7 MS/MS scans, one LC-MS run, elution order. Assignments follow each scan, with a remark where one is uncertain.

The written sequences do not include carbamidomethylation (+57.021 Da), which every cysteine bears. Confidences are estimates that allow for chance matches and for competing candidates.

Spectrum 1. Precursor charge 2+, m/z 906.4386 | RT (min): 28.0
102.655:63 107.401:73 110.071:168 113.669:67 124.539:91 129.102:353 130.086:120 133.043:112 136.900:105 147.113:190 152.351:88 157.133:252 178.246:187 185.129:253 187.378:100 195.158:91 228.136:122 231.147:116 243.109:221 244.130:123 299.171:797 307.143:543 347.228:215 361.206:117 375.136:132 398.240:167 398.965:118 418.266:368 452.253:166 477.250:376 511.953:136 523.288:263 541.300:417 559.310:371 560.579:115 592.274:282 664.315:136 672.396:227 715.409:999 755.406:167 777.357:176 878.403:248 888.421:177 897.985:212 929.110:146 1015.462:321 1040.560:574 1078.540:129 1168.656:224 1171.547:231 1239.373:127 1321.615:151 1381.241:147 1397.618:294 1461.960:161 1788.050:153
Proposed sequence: ALNVQDGVHTNADGLCK
Match confidence: almost certain
Explained intensity: 39%; Taxon: Prevotella intermedia; Termini: one end was not made by the enzyme
Peak annotations: imm. H = 110.071; y1-H2O = 129.102; y1-NH3 = 130.086; imm. C(cam) = 133.043; y1 = 147.113; a2 = 157.133; b2 = 185.129; b3 = 299.171; y2 = 307.143; b4 = 398.240; y4 = 477.250; y5 = 592.274; y7 = 777.357; y8 = 878.403; y9 = 1015.462; y11 = 1171.547; y13-NH3 = 1397.618

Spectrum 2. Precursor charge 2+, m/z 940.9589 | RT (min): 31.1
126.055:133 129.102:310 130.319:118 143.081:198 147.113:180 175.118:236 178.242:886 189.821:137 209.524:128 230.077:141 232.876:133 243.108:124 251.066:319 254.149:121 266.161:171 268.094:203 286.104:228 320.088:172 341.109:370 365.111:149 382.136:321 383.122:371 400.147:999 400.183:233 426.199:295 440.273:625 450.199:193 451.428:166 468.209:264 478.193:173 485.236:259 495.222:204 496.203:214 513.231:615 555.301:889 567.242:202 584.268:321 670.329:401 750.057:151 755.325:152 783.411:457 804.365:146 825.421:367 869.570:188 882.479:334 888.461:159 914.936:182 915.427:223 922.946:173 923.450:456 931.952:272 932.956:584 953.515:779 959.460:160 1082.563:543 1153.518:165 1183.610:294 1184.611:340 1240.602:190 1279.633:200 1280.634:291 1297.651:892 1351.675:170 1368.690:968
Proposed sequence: [Acetyl]-QDNLANTEAVLDDRHK
Match confidence: about even
Peak annotations: y1-H2O = 129.102; a1 = 143.081; y1 = 147.113; internal DN = 230.077; y2-H2O = 266.161; b2-H2O = 268.094; b2 = 286.104; b3-H2O = 382.136; b3-NH3 = 383.122; b3 = 400.147; y3 = 440.273; a4 = 485.236; b4-H2O = 495.222; b4-NH3 = 496.203; b4 = 513.231; y4 = 555.301; b5-NH3 = 567.242; b5 = 584.268; y5 = 670.329; y6 = 783.411; y7 = 882.479; parent-H2O++ = 931.952; y8 = 953.515; y9 = 1082.563; y10 = 1183.610; y10 iso1 = 1184.611; y11-H2O = 1279.633; y11-NH3 = 1280.634; y11 = 1297.651; y12 = 1368.690

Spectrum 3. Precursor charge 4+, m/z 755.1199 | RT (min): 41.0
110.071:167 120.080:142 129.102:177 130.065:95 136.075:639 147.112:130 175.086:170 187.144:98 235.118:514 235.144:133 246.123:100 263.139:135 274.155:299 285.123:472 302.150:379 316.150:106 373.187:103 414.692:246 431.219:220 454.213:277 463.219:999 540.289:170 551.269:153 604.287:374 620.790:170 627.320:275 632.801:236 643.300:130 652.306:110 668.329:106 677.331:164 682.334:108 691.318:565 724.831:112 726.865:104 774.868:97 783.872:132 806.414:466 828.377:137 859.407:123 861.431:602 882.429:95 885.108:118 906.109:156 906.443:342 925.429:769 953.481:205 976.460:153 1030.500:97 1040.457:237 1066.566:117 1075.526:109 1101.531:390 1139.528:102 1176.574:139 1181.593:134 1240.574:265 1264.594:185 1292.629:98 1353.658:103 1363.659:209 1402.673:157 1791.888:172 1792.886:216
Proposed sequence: VW[Oxidation]AGNARPEYLEYVITVDPHSPNM[Oxidation]AR
Match confidence: more likely than not
Peak annotations: imm. H = 110.071; imm. Y = 136.075; internal PH = 235.118; internal YV-CO = 235.144; internal YV = 263.139; a2 = 274.155; b2 = 302.150; internal TVD = 316.150; b3 = 373.187; y7++ = 414.692; y8-CH4SO++ = 431.219; y8-H2O++ = 454.213; y8++ = 463.219; y5-CH4SO = 540.289; y5 = 604.287; y11++ = 620.790; y6-CH4SO = 627.320; y12-H2O++ = 668.329; y12++ = 677.331; y6 = 691.318; y13++ = 726.865; y7 = 828.377; y8-CH4SO = 861.431; y23+++ = 882.429; y24+++ = 906.109; y24+++ iso1 = 906.443; y8 = 925.429; y9-CH4SO = 976.460; y9 = 1040.457; y10-CH4SO = 1075.526; y10 = 1139.528; y11-CH4SO = 1176.574; y11 = 1240.574; y12 = 1353.658; b12 = 1402.673

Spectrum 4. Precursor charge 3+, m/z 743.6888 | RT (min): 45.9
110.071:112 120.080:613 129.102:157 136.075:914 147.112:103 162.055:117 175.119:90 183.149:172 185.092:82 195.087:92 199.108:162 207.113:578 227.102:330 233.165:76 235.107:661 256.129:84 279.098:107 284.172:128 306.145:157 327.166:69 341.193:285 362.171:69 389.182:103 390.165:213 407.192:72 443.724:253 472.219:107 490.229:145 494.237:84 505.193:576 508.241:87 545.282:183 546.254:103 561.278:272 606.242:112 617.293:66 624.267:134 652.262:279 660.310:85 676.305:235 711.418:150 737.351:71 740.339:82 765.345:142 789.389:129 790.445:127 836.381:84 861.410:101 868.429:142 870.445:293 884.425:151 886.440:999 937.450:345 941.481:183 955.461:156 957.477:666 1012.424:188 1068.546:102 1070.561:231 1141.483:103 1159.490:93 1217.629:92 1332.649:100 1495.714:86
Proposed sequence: YAATTPEYDFIAP[Oxidation]IDGFGHK
Match confidence: less likely
Peak annotations: imm. H = 110.071; imm. F = 120.080; y1-H2O = 129.102; imm. Y = 136.075; y1 = 147.112; internal AP[Oxidation] = 185.092; internal GH = 195.087; internal TP = 199.108; a2 = 207.113; internal PE = 227.102; b2 = 235.107; internal YD = 279.098; y2 = 284.172; b3 = 306.145; y3 = 341.193; b4-H2O = 389.182; internal PEY = 390.165; b4 = 407.192; y8++ = 443.724; b5-H2O = 490.229; internal PEYD = 505.193; b5 = 508.241; y5 = 545.282; internal P[Oxidation]IDGF = 546.254; internal PEYDF = 652.262; y6 = 660.310; internal PEYDFI = 765.345; y15++ = 861.410; y8-H2O = 868.429; y8 = 886.440; y9 = 957.477; b9 = 1012.424; y10 = 1070.561; b10-H2O = 1141.483; b10 = 1159.490; y11 = 1217.629; y12 = 1332.649; y13 = 1495.714

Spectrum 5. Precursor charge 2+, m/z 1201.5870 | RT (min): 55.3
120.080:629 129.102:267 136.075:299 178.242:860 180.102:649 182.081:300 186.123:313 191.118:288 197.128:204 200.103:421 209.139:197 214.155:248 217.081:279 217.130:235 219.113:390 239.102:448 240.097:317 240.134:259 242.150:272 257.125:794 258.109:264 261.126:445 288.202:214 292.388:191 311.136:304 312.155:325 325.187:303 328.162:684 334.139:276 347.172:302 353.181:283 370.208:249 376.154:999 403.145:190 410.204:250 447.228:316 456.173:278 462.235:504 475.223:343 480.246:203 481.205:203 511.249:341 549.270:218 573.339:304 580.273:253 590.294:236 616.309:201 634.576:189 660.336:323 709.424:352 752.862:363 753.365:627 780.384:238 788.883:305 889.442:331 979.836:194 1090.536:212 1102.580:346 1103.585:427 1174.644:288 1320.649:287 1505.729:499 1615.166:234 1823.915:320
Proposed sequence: LM[Oxidation]DVGKLDTLSEADAFAQQLGY with an M+1 precursor
Match confidence: highly likely
Explained intensity: 43%
Peak annotations: imm. F = 120.080; imm. Y = 136.075; y1 = 182.081; b2-CH4SO = 197.128; y2 = 239.102; internal ADA = 258.109; b2 = 261.126; b3-CH4SO = 312.155; internal AQQ = 328.162; internal DAF = 334.139; internal FAQ = 347.172; internal QQL = 370.208; b3 = 376.154; internal SEAD = 403.145; a4 = 447.228; y4-H2O = 462.235; b4 = 475.223; y4 = 480.246; b6 = 660.336; b7-CH4SO = 709.424; b14++ = 752.862; b14++ iso1 = 753.365; b10 = 1102.580; b10 iso1 = 1103.585

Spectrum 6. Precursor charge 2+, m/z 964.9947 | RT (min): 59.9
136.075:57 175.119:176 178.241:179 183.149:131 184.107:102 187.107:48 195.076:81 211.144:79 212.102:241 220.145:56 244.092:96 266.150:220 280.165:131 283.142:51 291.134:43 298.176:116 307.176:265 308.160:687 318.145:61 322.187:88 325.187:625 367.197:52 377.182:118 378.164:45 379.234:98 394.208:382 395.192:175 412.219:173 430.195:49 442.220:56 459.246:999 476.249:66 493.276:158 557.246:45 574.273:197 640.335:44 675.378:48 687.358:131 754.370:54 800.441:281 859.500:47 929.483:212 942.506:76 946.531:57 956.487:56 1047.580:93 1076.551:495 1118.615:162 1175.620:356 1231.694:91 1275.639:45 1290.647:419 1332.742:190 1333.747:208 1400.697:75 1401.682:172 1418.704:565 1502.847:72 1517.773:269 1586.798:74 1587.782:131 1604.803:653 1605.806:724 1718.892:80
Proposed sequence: unassigned

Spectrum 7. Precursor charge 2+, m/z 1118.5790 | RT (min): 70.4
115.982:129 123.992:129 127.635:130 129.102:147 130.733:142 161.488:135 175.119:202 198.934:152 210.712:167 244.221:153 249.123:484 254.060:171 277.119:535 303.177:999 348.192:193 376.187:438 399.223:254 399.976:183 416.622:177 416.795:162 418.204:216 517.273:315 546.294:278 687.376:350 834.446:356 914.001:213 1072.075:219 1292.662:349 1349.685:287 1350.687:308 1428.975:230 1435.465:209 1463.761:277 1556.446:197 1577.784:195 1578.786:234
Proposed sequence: [Acetyl]-SFVIGLDLGGTNSVFGIVDQR
Match confidence: more likely than not
Peak annotations: y1 = 175.119; a2 = 249.123; b2 = 277.119; y2 = 303.177; a3 = 348.192; b3 = 376.187; internal IGLD = 399.223; y3 = 418.204; y4 = 517.273; b5 = 546.294; y6 = 687.376; y7 = 834.446; y12 = 1292.662; y13 = 1349.685; y13 iso1 = 1350.687; y15 = 1577.784; y15 iso1 = 1578.786

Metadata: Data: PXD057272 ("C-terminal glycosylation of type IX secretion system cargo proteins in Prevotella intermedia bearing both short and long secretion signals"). Taxon: Prevotella intermedia ATCC 25611 = DSM 20706. Sample details: strain: ATCC 25611; medium: brain-heart infusion and tryptic soy broth with hemin, vitamin K and cysteine; time: 24 h growth. Digested with trypsin. Data were collected on Orbitrap Fusion Lumos.